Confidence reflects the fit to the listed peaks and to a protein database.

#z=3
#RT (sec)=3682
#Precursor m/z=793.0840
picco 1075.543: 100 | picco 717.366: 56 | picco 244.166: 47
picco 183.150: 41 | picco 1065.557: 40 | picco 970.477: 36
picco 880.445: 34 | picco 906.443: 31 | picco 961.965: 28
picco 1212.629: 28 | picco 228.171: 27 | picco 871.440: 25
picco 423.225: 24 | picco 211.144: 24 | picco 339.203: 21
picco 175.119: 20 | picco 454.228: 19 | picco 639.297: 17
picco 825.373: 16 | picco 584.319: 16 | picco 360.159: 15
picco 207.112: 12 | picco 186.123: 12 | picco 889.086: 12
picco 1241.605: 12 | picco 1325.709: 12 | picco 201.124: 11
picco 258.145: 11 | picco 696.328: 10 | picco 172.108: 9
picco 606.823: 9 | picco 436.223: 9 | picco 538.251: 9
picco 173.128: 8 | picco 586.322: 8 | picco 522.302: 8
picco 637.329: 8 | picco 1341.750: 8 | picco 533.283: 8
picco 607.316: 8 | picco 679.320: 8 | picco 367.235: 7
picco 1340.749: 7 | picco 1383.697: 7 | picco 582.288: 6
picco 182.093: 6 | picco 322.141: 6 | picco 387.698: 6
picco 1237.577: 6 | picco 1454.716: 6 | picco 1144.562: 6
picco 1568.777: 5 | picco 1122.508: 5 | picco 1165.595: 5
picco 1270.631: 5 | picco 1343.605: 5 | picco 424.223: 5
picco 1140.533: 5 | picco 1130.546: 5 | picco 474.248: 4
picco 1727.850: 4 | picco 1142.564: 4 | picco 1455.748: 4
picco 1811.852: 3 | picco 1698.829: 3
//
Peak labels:
* 186.12 = int(GK)
* 211.14 = b(2)-NH3
* 228.17 = b(2)
* 258.15 = y(2)-H2O
* 339.20 = int(PLQ)
* 423.23 = y(3)
* 454.23 = int(PLQD)
* 533.28 = y(9)^2
* 538.25 = y(4)
* 582.29 = int(PLQDQ)
* 606.82 = y(10)^2
* 639.30 = y(5)
* 696.33 = int(PLQDQN)
* 717.37 = y(18)^3
* 880.45 = y(7)
* 906.44 = y(15)^2
* 961.97 = y(16)-NH3^2
* 970.48 = y(16)^2
* 1065.56 = y(9)
* 1075.54 = y(18)^2
* 1212.63 = y(10)
* 1325.71 = y(11)
* 1568.78 = y(13)
Match: VKPLQDQNELFGKIQTDFEK (high)
Modifications: none; Calculated mass: 2376.2325 Da; Precursor error: -1.0 ppm; Share of listed intensity explained: 58%; Backbone bonds with an ion: 11 of 19; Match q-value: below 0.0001; From protein: Splicing factor 3A subunit 3 (Sf3a3, Q9D554); Precursor neutral mass: 2376.230 Da; Order not shown by the fragments: V1-K2, P3-L4, D6-Q7, N8-E9, G12-K13, I14-Q15, F18-K20
Another precursor seems to contribute: YASIEKNGEFFMSPHDFVTR (3+), giving y(1) 175.12, b(3) 322.14, y(4) 522.30, y(5) 637.33, y(7) 871.44, y(15) 1811.85

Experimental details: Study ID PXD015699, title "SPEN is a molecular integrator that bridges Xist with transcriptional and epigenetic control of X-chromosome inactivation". In terms of species, the sample is from Mus musculus. Conditions of this sample: material: nuclear extract; extract: GFP-trap immunoprecipitate. The proteins had been digested by trypsin. Fragmentation by HCD; spectra measured on Q Exactive HF-X.